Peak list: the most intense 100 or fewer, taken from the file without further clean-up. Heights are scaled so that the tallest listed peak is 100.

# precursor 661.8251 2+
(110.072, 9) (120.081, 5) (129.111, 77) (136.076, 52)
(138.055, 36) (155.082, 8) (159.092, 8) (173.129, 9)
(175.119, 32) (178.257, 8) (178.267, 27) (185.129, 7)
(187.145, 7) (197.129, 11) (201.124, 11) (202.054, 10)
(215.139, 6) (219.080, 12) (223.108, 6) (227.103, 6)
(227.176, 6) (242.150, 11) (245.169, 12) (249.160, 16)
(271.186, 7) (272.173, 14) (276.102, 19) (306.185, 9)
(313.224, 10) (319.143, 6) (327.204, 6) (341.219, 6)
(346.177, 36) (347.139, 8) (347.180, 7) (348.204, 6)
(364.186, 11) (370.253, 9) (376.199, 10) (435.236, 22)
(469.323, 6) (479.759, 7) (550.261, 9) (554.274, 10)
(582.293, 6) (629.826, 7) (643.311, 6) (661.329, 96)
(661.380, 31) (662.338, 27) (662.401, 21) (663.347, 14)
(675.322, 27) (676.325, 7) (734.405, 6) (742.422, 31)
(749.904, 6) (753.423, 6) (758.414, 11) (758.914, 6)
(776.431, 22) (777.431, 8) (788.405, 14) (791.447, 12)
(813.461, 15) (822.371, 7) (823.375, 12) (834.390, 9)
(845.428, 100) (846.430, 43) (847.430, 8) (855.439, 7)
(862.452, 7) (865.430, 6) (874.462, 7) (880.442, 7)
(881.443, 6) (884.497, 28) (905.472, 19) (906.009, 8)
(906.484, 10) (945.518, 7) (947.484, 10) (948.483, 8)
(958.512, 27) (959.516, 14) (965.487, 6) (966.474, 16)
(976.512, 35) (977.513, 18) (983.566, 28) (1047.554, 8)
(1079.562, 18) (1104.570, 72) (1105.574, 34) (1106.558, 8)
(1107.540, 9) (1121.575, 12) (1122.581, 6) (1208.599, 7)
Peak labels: 175.119 y1 +R, 272.173 y2 +P, 435.236 y3 +Y, 550.261 y4 +D, 776.431 y6 +LL, 905.472 y7 +E, 976.512 y8 +A, 1047.554 y9 +A, 1104.570 y10 +G, 219.080 b2 +AM(ox), 276.102 b3 +G, 347.139 b4 +A, 758.414 y6-H2O, 479.759 y8-H2O++, 155.082 b2-CH4SO, 319.143 a4, 629.826 prec-CH4SO++, 136.076 imm(Y), 777.431 y6 isotope, 977.513 y8 isotope, 1105.574 y10 isotope
Rank 1: AM(ox)GAAELLDYPR
P(correct): 99%
Error: +1.5 ppm; Explained intensity: 26%; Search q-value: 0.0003; From protein: phosphoenolpyruvate--protein phosphotransferase (ptsP, Q2K3T0); Residues: 340-351; Species: Rhizobium etli; Neutral mass: 1321.636 Da

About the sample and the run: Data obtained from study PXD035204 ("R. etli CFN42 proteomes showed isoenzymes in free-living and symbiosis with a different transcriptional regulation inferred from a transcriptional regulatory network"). The sample originates from Rhizobium etli CFN 42. The peptides come from proteins digested with trypsin. MS/MS on LTQ, fragmentation by HCD.